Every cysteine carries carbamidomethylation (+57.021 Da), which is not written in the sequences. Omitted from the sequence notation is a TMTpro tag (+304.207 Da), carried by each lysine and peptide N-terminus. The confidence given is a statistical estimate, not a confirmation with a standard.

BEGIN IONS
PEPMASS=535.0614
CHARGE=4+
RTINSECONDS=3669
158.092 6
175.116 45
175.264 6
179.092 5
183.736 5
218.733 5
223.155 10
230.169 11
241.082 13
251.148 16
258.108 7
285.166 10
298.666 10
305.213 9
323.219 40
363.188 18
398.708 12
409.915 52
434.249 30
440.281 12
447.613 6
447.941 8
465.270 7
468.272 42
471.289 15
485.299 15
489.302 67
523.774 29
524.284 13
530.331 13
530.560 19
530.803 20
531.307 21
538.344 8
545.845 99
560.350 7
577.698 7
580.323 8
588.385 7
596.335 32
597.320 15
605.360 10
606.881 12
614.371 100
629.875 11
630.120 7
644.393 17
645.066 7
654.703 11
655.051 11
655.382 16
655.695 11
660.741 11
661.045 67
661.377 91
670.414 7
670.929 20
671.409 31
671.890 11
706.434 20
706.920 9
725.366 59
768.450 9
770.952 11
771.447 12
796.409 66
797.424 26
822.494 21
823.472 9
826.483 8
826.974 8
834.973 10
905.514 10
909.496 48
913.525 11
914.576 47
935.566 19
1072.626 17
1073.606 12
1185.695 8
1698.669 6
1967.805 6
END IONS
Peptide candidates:
1. YQEALESEKK, probability 0.95
Elemental formula: C77[13C]21H160N16[15N]6O29 | Monoisotopic mass: 2136.2248 Da | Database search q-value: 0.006 | Species: Homo sapiens | Precursor neutral mass: 2136.216 Da | Peptide ends: one end was not made by the enzyme | Residues whose order the peaks leave open: E6-K10
Assignments: cleaved tag 305.21, a1 440.28, y6 3+ 447.94, b1 468.27, prec-H2O 4+ 530.56, prec-NH3 4+ 530.80, b2 596.34, y6 2+ 671.41, y7 2+ 706.92, b3 725.37, y8 2+ 771.45, b4 796.41, y9-H2O 2+ 826.48, y9-NH3 2+ 826.97, b5 909.50

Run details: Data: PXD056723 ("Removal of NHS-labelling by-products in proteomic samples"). Species in the dataset: Homo sapiens and Bos taurus. The study develops a post-labelling treatment to reverse over-labelling of serine, threonine and tyrosine residues by NHS-ester isobaric (TMT) reagents, aiming to improve identification and quantitation. A BSA/casein digest was treated with methanol, ammonium hydroxide, hydroxylamine or methylamine, and TMTpro-labelled Expi293 human cell peptides were quenched with Tris, hydroxylamine or methylamine, then pooled and phospho-enriched to test compatibility with phosphopeptides. Conditions of this sample: strain: Expi293; material: cell line tryptic peptides; treatment: Tris quench. Proteins were cut into peptides with trypsin. Fragmentation: HCD; instrument: Orbitrap Ascend.